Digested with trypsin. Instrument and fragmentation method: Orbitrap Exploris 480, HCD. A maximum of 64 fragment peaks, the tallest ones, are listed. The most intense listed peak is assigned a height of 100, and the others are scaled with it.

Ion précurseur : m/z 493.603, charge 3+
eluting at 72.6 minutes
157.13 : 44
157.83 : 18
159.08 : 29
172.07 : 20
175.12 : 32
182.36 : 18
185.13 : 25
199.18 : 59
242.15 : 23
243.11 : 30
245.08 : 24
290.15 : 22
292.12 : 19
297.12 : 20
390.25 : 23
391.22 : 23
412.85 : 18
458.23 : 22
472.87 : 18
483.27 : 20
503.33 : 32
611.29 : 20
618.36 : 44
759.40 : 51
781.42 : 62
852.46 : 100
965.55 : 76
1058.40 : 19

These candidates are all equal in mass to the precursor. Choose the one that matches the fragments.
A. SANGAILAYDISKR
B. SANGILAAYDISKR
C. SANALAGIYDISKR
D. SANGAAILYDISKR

Choice A (SANGAILAYDISKR). In terms of matched b and y ions, the counts are 10 for A, 8 for B, 7 for C and 7 for D.

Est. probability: 99%
Assigned peaks:
y1+	175.12
y3+	390.25
y4+	503.33
y5+	618.36
y6+	781.42
y6++	391.22
y7+	852.46
y8+	965.55
y8++	483.27
b2+	159.08
int(AI-CO)	157.13
int(NG)	172.07
int(AI)	185.13
int(GAI)	242.15
int(ANG)	243.11